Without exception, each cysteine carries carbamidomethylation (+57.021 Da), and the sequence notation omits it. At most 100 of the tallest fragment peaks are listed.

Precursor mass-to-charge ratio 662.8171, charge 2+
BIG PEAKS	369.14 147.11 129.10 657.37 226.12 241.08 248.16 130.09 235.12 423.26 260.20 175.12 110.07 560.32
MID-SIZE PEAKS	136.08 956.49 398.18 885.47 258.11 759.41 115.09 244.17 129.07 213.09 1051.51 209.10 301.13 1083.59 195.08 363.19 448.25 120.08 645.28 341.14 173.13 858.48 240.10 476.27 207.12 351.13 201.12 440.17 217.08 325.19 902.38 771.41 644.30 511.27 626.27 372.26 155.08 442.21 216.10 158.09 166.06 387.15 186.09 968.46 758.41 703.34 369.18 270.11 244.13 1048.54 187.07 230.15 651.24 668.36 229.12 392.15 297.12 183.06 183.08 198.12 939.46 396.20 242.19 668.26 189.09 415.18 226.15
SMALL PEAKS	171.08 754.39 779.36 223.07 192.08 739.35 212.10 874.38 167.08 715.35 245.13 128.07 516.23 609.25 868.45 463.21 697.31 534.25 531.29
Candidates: {"(-17.03)-QEQANNPHYLK": "99%"}
Modifications: cyclisation to pyroglutamate on the N-terminus
Chemical formula: C58H85N17O19
Monoisotopic mass: 1323.6208 Da
Share of listed intensity explained: 55%
Backbone bonds with an ion: 8 of 10
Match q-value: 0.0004
Observed mass: 1323.620 Da
Labelled peaks: 147.11 is y1 | 260.20 is y2 | 423.26 is y3 | 560.32 is y4 | 657.37 is y5 | 771.41 is y6 | 956.49 is y8 | 241.08 is b2 | 369.14 is b3 | 668.26 is b6 | 902.38 is b8 | 129.10 is y1-H2O | 130.09 is y1-NH3 | 242.19 is y2-H2O | 754.39 is y6-NH3 | 939.46 is y8-NH3 | 223.07 is b2-H2O | 351.13 is b3-H2O | 651.24 is b6-NH3 | 213.09 is a2 | 341.14 is a3 | 874.38 is a8 | 158.09 is internal AN-CO | 186.09 is internal AN | 207.12 is internal PH-CO | 212.10 is internal NP | 235.12 is internal PH | 240.10 is internal EQ-H2O | 258.11 is internal EQ | 301.13 is internal HY | 398.18 is internal PHY | 463.21 is internal NNPH | 511.27 is internal PHYL | 110.07 is immonium H | 136.08 is immonium Y

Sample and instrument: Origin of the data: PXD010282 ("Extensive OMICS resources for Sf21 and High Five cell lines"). Species in the dataset: Spodoptera frugiperda and Trichoplusia ni. Sample details: strain: Sf21; material: cells; extract: tryptic peptides, high pH reversed-phase prefractionated; method: MaxQuant Andromeda peak list, HCD FTMS. For digestion, trypsin was used. Charge deconvolution was applied to those fragments whose charge was readable.